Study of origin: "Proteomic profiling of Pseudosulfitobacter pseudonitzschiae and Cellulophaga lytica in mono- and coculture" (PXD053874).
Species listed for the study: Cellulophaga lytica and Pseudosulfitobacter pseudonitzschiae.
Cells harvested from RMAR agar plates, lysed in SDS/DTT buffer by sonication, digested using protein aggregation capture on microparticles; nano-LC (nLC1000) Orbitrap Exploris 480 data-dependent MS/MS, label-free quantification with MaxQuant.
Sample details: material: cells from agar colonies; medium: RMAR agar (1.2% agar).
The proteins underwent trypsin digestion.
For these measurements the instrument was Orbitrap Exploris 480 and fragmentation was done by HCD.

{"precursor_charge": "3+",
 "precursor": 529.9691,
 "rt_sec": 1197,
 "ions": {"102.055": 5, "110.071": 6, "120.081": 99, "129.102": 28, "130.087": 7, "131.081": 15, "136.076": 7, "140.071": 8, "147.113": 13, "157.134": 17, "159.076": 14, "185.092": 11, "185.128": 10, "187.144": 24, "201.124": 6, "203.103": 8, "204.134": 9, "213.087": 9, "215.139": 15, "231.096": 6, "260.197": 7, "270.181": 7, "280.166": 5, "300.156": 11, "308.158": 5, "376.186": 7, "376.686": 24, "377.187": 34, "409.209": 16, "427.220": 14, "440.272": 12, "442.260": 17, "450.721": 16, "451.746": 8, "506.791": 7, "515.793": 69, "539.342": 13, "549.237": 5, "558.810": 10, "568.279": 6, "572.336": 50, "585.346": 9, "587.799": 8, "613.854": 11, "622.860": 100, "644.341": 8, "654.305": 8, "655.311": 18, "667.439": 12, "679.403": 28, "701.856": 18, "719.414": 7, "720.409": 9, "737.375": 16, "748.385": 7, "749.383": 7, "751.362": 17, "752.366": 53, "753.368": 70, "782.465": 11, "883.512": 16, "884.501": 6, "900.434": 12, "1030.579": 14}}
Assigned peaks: 147.113 y1, 440.272 y3, 539.342 y4, 667.439 y5, 782.465 y6, 883.512 y7, 442.260 y7^2, 1030.579 y8, 515.793 y8^2, 572.336 y9^2, 622.860 y10^2, 679.403 y11^2, 231.096 b2, 129.102 y1-H2O, 130.087 y1-NH3, 506.791 y8-H2O^2, 613.854 y10-H2O^2, 213.087 b2-H2O, 427.220 b4-H2O, 102.055 a1, 203.103 a2, 187.144 internal TI-CO, 215.139 internal TI, 110.071 imm(H), 120.081 imm(F)
Candidate peptides:
- ETITLFTDKVHRK, 99%
Modified residues: none
Molecular formula: C71H118N20O21
Mass error: +4.7 ppm
Share of listed intensity explained: 53%
Backbone bonds with an ion: 10 of 12
Taxon: Cellulophaga lytica
Observed mass: 1586.885 Da